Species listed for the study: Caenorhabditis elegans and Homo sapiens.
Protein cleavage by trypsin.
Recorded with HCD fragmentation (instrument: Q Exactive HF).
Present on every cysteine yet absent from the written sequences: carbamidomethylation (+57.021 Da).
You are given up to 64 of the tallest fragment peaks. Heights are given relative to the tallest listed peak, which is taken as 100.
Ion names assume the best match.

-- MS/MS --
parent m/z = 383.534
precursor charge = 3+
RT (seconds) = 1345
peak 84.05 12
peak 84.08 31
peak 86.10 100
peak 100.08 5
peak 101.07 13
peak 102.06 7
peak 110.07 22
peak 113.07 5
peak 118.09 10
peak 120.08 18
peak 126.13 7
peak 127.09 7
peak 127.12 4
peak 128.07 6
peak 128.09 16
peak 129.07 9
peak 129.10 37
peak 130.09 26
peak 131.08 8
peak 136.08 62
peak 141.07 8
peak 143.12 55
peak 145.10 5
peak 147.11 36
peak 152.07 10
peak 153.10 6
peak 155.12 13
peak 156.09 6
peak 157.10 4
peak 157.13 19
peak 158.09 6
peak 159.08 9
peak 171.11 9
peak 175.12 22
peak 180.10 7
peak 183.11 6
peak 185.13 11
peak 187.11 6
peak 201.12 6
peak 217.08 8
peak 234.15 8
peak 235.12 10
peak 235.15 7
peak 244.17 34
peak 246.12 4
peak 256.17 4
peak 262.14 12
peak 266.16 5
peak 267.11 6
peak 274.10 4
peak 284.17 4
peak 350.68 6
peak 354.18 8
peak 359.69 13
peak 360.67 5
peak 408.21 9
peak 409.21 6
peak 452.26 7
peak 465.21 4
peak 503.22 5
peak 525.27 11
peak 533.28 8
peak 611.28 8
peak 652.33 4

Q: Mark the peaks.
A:
147.11: y1 +K
284.17: y2 +H
452.26: y4 +PA
359.69: y6++ +HE
408.21: y7++ +P
171.11: b2 +GI
129.10: y1-H2O
130.09: y1-NH3
266.16: y2-H2O
350.68: y6-H2O++
153.10: b2-H2O
143.12: a2
235.12: int PH
267.11: int HE
84.05: Imm-E-H2O
84.08: Imm-K-NH3
86.10: Imm-L/I
102.06: Imm-E
110.07: Imm-H
136.08: Imm-Y

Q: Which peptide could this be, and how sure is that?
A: GIYPHEPAHK (confidence 0.99)

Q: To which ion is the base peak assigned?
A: m/z 86.10 = Imm-L/I; the immonium ion of leucine or isoleucine.

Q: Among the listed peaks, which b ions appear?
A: b2.

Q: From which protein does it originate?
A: Pescadillo homolog (lpd-7, Q95Y89, Caenorhabditis elegans), residues 42 to 51.

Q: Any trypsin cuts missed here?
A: None were missed.